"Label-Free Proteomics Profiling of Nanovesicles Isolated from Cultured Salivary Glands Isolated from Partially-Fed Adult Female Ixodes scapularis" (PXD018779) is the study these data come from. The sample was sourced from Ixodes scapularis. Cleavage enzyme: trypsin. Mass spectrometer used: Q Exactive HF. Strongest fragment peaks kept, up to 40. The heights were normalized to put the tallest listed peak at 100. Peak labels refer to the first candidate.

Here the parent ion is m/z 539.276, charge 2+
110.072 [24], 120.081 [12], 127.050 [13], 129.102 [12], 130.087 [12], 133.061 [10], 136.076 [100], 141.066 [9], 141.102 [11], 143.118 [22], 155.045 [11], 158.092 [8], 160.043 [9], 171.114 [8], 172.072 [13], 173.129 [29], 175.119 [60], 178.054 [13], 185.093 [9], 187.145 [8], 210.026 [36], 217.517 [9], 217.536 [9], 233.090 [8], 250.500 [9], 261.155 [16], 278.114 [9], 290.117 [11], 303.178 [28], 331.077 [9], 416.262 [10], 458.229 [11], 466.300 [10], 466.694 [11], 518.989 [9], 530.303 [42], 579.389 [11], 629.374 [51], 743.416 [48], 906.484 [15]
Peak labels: {"136.076": "Y immonium", "175.119": "y1", "629.374": "y6", "743.416": "y7", "530.303": "y5", "303.178": "y3", "143.118": "internal LG-CO", "906.484": "y8", "172.072": "b2", "155.045": "b2-NH3", "416.262": "y4", "278.114": "internal NY", "158.092": "y1-NH3", "171.114": "internal LG"}
Best hit: GNYNVNLGAR (confident, 99%)
Elemental formula: C45H72N16O15
Theoretical neutral mass: 1076.5363 Da
Matched intensity: 56%
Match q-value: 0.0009
Order not fixed by the main ion series: G1-N2, G8-A9